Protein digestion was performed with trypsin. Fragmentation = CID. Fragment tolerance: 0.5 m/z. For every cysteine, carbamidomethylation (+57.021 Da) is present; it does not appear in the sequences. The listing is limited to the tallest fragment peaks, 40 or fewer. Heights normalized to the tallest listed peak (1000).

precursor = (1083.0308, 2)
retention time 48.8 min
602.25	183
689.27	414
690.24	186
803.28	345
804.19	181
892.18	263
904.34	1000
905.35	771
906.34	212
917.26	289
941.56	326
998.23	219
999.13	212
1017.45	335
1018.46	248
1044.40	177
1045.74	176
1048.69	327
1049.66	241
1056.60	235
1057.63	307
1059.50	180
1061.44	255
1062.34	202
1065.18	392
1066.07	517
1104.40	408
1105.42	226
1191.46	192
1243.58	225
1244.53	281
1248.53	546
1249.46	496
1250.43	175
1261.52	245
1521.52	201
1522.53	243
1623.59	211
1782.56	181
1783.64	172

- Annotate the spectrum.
  602.25 (y5); 689.27 (y6); 803.28 (y7); 904.34 (y8); 1017.45 (y9); 1104.40 (y10); 1191.46 (y11); 1248.53 (y12); 1521.52 (y15); 941.56 (y18^2); 998.23 (y19^2); 917.26 (b9); 1061.44 (b11); 1261.52 (b13); 1243.58 (b13-H2O); 690.24 (y6 13C); 804.19 (y7 13C); 1018.46 (y9 13C); 1062.34 (b11 13C); 1105.42 (y10 13C); 1249.46 (y12 13C)

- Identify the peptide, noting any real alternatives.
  {"VALVCTGSEGSSITNSQLDAR": "firm, 99%"}

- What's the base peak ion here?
  The m/z 904.34 peak is y8, meaning the last 8 residues (TNSQLDAR), charge 1+.

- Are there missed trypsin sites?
  No missed sites.

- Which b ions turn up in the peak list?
  b9, b11 and b13.